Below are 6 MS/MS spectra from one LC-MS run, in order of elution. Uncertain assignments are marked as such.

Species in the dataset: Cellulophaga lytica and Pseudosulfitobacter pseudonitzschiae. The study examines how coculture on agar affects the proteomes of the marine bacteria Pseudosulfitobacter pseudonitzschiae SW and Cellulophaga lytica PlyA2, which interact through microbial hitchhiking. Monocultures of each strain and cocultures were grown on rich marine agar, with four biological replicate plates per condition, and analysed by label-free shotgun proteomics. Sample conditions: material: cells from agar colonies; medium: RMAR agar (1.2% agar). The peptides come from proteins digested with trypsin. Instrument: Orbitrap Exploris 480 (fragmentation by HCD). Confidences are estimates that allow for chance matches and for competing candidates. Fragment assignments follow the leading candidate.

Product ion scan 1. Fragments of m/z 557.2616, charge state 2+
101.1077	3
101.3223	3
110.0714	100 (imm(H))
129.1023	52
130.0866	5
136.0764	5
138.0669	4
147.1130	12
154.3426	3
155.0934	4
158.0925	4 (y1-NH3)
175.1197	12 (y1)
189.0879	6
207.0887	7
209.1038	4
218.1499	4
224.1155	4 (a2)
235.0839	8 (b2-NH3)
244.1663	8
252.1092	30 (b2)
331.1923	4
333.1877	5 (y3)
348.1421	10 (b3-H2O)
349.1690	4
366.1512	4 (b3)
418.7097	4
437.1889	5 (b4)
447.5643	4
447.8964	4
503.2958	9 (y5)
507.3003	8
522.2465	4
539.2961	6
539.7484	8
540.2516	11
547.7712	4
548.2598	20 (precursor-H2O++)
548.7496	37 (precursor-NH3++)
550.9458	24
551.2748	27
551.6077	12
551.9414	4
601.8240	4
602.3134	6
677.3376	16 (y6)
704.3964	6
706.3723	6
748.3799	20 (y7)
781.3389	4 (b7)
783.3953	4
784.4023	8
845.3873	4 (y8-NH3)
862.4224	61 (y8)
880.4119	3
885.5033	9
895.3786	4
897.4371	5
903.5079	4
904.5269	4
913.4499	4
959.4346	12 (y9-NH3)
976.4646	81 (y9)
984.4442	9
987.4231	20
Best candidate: HNNAC[+71.0371]GLASR [high]
Organism: Cellulophaga lytica

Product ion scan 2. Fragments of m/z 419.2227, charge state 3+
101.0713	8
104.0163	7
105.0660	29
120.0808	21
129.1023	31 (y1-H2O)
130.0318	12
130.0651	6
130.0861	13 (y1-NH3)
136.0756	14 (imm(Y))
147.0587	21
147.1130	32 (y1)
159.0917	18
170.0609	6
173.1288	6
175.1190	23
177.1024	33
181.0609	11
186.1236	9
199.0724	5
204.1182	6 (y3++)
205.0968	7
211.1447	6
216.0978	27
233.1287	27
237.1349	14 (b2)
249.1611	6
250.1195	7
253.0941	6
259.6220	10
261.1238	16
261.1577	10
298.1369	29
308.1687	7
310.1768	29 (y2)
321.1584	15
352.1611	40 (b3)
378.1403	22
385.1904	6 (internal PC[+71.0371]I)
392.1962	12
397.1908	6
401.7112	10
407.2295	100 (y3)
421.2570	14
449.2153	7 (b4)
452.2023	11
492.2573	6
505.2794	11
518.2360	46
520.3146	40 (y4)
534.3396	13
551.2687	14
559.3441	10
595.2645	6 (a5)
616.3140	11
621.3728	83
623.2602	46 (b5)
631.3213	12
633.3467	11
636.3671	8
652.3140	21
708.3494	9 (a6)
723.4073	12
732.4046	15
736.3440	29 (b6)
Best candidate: VHDPC[+71.0371]ILPYK [high]
Organism: Cellulophaga lytica

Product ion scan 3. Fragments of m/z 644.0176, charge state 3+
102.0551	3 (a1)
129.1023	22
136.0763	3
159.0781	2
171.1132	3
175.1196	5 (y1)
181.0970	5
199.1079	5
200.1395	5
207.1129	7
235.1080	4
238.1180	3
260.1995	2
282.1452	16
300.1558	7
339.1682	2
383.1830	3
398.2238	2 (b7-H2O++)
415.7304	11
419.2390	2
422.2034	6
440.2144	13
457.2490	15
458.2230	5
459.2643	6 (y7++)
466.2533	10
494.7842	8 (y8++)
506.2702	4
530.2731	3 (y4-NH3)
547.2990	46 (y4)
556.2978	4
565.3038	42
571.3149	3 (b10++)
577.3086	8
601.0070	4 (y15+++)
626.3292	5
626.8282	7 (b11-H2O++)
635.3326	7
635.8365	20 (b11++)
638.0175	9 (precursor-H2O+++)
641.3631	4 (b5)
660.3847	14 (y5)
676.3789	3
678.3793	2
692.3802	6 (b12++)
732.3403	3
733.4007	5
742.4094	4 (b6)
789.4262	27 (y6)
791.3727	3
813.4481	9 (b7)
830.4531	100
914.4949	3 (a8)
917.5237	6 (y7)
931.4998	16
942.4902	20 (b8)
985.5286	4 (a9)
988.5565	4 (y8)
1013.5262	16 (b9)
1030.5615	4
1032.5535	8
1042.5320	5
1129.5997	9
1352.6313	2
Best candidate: ERIIETAEAKEIPFQR [very high]
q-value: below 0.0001; Organism: Cellulophaga lytica
Looks chimeric with: GTPTTPGVASPFR [z=2] - b2 (159.08) | y3 (419.24) | b5 (458.22) | y4 (506.27) | y5 (577.31) | y6 (676.38) | y7 (733.40) | y8 (830.45) | y9 (931.50) | y10 (1032.55) | y11 (1129.60)

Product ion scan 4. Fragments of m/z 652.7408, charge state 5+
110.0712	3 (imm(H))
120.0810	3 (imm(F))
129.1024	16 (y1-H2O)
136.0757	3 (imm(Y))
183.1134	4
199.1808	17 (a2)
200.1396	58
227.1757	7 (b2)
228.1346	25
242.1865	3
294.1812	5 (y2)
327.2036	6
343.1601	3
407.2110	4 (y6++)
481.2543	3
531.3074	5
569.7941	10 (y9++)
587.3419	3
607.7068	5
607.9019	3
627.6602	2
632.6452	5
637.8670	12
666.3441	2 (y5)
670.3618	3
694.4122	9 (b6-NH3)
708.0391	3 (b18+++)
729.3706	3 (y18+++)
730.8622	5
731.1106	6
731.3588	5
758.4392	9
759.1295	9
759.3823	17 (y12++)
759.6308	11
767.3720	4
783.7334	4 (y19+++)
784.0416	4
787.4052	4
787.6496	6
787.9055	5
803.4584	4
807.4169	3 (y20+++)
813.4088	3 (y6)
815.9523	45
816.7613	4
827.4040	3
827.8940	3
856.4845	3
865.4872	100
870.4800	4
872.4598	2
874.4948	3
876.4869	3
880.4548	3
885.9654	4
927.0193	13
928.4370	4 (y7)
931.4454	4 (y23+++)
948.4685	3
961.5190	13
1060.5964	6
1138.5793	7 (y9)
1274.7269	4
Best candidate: IILKDQEAYTERPNAHLEPIDFDKEFK [high]
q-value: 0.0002; Organism: Cellulophaga lytica

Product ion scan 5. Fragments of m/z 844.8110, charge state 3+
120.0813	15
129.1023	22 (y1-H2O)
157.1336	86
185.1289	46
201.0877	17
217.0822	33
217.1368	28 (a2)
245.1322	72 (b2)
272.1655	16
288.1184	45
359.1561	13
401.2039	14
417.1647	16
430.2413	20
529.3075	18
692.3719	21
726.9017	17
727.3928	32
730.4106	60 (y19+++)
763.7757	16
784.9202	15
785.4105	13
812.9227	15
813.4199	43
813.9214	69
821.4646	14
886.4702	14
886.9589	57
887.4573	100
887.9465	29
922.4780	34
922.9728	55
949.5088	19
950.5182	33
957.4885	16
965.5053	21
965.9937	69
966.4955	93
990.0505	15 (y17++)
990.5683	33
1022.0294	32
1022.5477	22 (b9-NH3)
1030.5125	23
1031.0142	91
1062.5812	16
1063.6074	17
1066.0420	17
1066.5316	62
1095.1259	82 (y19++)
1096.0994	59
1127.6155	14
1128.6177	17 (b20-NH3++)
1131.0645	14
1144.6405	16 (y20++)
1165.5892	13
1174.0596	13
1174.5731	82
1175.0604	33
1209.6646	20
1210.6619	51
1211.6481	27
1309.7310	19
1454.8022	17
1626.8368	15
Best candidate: IMVPILDEKQKHEIEAVADLIK [low]
Looks chimeric with: AISEAESAFGDGSVFIEKYVASPR [z=3] - b2 (185.13) | b4 (401.20) | y4 (430.24) | y5 (529.31) | y6 (692.37) | y8 (949.51) | y10 (1209.66)

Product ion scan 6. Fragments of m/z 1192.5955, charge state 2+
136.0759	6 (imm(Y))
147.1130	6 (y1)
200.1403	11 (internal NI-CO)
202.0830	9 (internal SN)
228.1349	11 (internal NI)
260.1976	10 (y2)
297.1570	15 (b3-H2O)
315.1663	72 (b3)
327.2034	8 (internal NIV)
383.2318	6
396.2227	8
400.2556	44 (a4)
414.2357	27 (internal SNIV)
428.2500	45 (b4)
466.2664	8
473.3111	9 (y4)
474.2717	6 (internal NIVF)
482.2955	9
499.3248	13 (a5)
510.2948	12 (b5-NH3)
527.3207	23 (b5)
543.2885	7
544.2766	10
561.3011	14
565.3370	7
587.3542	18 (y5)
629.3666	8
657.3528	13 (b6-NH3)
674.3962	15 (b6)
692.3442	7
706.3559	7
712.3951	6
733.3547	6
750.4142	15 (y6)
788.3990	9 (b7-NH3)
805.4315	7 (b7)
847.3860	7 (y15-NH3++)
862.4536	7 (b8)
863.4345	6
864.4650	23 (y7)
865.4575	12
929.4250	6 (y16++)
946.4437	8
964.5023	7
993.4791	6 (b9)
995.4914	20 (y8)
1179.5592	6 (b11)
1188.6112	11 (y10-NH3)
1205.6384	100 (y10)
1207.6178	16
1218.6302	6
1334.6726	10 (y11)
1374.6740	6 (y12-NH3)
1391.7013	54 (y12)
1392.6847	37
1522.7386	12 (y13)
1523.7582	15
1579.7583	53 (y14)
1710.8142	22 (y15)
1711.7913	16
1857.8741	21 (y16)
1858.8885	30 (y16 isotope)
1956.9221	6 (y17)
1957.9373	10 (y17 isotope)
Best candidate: LSNIVFMGMGEPLMNYNNVLK [very high]
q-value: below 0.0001; Organism: Cellulophaga lytica